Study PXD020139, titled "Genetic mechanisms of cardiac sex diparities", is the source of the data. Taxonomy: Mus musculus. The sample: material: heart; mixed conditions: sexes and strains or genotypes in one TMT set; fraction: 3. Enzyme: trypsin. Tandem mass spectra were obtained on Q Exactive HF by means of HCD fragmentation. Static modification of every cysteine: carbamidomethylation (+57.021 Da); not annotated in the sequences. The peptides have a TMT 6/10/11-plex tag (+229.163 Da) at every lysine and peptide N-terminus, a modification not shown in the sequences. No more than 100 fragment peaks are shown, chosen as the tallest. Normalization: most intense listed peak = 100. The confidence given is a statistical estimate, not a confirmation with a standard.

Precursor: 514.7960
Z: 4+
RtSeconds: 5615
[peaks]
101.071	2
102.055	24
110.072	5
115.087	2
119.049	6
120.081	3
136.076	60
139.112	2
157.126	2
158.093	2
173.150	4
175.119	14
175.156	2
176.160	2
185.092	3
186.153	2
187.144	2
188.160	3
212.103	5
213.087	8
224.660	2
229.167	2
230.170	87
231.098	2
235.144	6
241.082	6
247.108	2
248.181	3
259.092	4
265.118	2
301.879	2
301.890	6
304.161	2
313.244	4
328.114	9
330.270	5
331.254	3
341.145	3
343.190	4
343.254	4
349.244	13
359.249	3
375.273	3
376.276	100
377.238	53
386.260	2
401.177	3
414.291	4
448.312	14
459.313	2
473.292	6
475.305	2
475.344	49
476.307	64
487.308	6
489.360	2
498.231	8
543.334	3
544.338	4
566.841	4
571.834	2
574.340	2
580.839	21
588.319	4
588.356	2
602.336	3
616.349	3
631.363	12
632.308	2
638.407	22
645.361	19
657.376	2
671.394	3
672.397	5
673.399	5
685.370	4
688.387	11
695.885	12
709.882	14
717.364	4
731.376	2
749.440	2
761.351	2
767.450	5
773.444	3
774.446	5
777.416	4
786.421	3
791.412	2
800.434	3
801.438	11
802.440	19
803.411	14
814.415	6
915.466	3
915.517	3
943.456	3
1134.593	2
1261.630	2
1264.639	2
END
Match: FVPDDKEEYVK
ID confidence: 99%
Mass error: +2.5 ppm
Matched intensity: 73%
Cleavages seen: 9 of 10
Protein: Myosin-6 (Myh6, Q02566)
Protein's organism: Mus musculus
Measured neutral mass: 2055.155 Da
What each peak is: 102.06 is imm(E), 120.08 is imm(F), 136.08 is imm(Y), 185.09 is int PD-CO, 213.09 is int PD, 230.17 is tag ion, 231.10 is int EE-CO, 241.08 is int EE-H2O, 259.09 is int EE, 328.11 is int PDD, 349.24 is a1, 359.25 is y1-NH3, 376.28 is y1, 377.24 is b1, 448.31 is a2, 459.31 is int KE-CO, 473.29 is int DK, 475.34 is y2, 476.31 is b2, 487.31 is int KE, 571.83 is b6-H2O++, 580.84 is b6++, 588.32 is int DDK, 602.34 is int DKE, 616.35 is int KEE, 638.41 is y3, 645.36 is b7++, 685.37 is int PDDK, 688.39 is b4, 709.88 is b8++, 717.36 is int DDKE, 731.38 is int DKEE, 749.44 is y4-H2O, 767.45 is y4, 791.41 is b9++, 803.41 is b5, 814.42 is int PDDKE, 943.46 is int PDDKEE